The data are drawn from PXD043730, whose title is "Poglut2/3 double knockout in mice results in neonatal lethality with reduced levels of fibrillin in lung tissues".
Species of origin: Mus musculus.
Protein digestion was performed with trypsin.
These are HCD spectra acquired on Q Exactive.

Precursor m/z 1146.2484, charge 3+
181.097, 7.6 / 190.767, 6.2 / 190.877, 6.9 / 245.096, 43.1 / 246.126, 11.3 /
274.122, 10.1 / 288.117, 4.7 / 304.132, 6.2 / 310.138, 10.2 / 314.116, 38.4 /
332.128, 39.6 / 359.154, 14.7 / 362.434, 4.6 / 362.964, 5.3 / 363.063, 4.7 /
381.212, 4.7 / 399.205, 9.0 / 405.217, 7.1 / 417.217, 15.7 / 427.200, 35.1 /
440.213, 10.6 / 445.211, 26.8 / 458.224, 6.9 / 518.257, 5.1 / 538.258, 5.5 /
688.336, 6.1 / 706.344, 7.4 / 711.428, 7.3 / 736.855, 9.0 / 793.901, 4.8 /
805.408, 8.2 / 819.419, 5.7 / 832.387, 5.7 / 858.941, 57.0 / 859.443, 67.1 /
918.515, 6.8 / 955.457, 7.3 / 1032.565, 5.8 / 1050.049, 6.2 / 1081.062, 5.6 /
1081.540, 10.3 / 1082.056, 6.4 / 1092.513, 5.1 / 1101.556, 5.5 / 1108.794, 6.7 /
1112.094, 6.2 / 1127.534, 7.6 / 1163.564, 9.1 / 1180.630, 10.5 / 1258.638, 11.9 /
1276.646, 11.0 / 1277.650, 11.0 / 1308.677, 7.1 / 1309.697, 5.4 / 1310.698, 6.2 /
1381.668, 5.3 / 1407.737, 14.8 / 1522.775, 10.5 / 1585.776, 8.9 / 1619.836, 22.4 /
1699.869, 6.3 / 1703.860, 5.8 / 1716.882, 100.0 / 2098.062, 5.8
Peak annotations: y3+ +C(+57.02)IL at 405.22 | y7+ at 918.52 | y8+ +N at 1032.57 | y10+ +EF at 1308.68 | y11+ +V at 1407.74 | y12+ +D at 1522.78 | y13+ +P at 1619.84 | y14+ +P at 1716.88 | y14++ at 858.94 | y18++ at 1081.06 | b3+ +GTE at 288.12 | b4+ +A at 359.15 | b5+ +V at 458.22 | b11+ at 1092.51 | b12+ +A at 1163.56 | b13+ +I at 1276.65 | y14-NH3+ at 1699.87 | b5-H2O+ at 440.21 | b9-H2O+ at 832.39 | b13-H2O+ at 1258.64 | internal PPD at 310.14 | internal PM(+15.99)S-H2O at 314.12 | internal PM(+15.99)S at 332.13 | internal IPM(+15.99)S at 445.21 | y14++ isotope at 859.44 | b13+ isotope at 1277.65
Candidate: GTEAVGSTFLEAIPM(+15.99)SLPPDVEFNRPFLC(+57.02)IL
Certainty: favoured, 70%
Alternatives: GTEAVGSTFLEAIP(+15.99)MSLPPDVEFNRPFLC(+57.02)IL - outside chance, 15%
Same sequence; the site is what is uncertain.
Taxon: Bos taurus | Observed mass: 3435.723 Da